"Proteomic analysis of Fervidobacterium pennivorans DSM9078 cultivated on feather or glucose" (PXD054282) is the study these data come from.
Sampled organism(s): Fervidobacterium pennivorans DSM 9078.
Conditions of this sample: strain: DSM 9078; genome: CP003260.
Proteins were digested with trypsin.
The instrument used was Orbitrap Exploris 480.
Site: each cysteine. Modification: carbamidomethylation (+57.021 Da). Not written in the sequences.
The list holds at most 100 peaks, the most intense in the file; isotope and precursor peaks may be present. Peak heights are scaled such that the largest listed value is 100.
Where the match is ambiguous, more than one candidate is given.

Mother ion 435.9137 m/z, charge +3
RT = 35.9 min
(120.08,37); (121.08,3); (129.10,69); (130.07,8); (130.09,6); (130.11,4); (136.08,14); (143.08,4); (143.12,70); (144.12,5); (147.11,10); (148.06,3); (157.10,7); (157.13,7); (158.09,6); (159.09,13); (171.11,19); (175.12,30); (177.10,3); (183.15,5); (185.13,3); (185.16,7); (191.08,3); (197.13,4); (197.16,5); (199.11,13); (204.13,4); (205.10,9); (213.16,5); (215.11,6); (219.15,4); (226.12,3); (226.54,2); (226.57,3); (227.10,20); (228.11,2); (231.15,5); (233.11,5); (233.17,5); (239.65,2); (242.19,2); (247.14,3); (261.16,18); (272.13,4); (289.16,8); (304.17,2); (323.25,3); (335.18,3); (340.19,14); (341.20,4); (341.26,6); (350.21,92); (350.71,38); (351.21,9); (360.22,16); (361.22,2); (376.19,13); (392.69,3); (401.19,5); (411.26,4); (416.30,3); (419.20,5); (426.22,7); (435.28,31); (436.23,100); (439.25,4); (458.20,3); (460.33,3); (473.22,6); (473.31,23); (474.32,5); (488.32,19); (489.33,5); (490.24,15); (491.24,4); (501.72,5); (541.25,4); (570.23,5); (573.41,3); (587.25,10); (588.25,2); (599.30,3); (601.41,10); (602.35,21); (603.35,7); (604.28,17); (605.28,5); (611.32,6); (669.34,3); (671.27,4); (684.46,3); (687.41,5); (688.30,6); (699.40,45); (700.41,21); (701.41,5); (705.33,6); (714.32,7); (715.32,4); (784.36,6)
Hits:
1. KLVFLTNNSNR (99%)
Modified residues: none; Elemental formula: C57H96N18O17; Calculated monoisotopic mass: 1304.7201 Da; Intensity explained: 23%; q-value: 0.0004; Protein: Sugar phosphatase of HAD superfamily (Ferpe_0294, H9UA92); Residues: 60-70; Protein's organism: Fervidobacterium pennivorans; Neutral mass: 1304.719 Da; Residues whose order the peaks leave open: K1-L2
Labelled peaks: y(1) 175.12; y(2) 289.16; y(3) 376.19; y(4) 490.24; y(5) 604.28; y(6) 705.33; b(2) 242.19; b(3) 341.26; b(4) 488.32; b(5) 601.41; y(1)-NH3 158.09; y(2)-NH3 272.13; y(5)-NH3 587.25; y(6)-NH3 688.30; y(7)-NH3++ 401.19; b(3)-H2O 323.25; a(5) 573.41; LVF internal 360.22; LVFL internal 473.31; F immonium 120.08; F immonium 13C 121.08; LVFL internal 13C 474.32; b(4) 13C 489.33; y(4) 13C 491.24; y(5)-NH3 13C 588.25; y(5) 13C 605.28